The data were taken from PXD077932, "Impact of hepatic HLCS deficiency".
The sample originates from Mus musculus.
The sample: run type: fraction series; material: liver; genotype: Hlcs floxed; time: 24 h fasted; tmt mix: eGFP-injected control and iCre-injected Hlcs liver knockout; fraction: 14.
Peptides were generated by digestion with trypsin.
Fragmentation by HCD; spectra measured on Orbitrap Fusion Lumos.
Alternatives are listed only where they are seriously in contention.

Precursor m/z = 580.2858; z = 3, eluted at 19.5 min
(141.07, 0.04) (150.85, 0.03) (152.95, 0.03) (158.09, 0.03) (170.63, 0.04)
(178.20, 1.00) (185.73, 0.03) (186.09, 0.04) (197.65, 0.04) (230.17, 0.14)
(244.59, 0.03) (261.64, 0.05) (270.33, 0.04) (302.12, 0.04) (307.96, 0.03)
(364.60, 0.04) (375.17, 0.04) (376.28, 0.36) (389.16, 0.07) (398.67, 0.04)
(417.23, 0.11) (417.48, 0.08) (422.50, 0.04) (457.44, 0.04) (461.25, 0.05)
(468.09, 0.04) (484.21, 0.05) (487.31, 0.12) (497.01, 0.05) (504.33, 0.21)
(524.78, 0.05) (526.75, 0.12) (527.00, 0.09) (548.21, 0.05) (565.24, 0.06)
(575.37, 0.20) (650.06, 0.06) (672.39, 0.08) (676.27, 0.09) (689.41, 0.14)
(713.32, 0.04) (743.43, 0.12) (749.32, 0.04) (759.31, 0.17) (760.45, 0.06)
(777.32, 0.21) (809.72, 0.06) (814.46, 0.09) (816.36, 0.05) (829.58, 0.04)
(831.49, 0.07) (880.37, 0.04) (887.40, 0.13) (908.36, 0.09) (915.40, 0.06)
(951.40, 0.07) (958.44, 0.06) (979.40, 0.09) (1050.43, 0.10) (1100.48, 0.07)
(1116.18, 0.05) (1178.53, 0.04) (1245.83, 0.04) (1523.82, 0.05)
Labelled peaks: y1 (376.28); b6 (777.32); y2 (504.33); y3 (575.37); b6-H2O (759.31); whole tag (230.17); y4 (689.41); y2-NH3 (487.31); y5-NH3 (743.43); b9 (1050.43); b8 (979.40); b5 (676.27); b7 (908.36); y6-NH3 (814.46); y4-NH3 (672.39); b6²⁺ (389.16); y6 (831.49); b10-CH4SO (1100.48); a8 (951.40); y5 (760.45); b8-CH4SO (915.40); b4 (548.21); b4-CH4SO (484.21); b6-CH4SO (713.32); a7 (880.37); a6 (749.32); int. TMAA (375.17); int. AN (186.09); int. AN-CO (158.09)
First choice: REM(+15.99)DQTMAANAQK(+229.16)
Match confidence: very strong
Modifications: oxidation on M3 and a TMT 6/10/11-plex tag on K13 | Chemical formula: C66[13C]4H120N21[15N]O25S2 | Calculated mass: 1737.8341 Da | Error: +0.8 ppm | Backbone bonds with an ion: 9 of 12 | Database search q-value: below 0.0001 | Protein: UMP-CMP kinase (Cmpk1, Q9DBP5) | Organism: Mus musculus | Precursor neutral mass: 1737.836 Da | Residues whose order the peaks leave open: R1-D4